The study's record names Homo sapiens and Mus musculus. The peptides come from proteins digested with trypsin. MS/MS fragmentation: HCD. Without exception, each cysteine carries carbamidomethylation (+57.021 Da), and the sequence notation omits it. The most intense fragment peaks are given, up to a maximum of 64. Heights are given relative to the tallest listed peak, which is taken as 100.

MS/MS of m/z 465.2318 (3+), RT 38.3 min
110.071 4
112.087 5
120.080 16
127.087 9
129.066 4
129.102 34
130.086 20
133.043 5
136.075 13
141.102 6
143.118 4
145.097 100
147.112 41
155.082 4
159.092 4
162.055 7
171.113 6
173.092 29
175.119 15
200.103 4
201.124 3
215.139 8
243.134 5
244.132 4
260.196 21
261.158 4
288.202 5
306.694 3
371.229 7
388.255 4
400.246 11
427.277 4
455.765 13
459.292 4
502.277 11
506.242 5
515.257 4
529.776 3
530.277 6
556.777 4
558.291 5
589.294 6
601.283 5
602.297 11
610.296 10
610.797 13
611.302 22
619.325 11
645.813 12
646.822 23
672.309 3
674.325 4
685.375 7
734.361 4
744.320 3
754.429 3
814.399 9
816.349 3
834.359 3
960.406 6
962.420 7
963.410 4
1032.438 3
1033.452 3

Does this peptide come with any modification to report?
Yes, this peptide carries dioxidation on W3.

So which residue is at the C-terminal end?
K, lysine.

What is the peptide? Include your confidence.
TAW(+31.99)RLDCAQLK
Conf.: 90%

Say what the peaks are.
147.11 [y1], 260.20 [y2], 388.26 [y3], 459.29 [y4], 619.33 [y5], 502.28 [y8 2+], 611.30 [y9 2+], 646.82 [y10 2+], 173.09 [b2], 129.10 [y1-H2O], 130.09 [y1-NH3], 371.23 [y3-NH3], 602.30 [y5-NH3], 155.08 [b2-H2O], 145.10 [a2], 200.10 [AQ internal], 112.09 [Imm-R-NH3], 133.04 [Imm-C(cam)], 159.09 [Imm-W]

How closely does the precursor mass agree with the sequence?
The theoretical m/z is 465.2346, which gives an error of -6.0 ppm.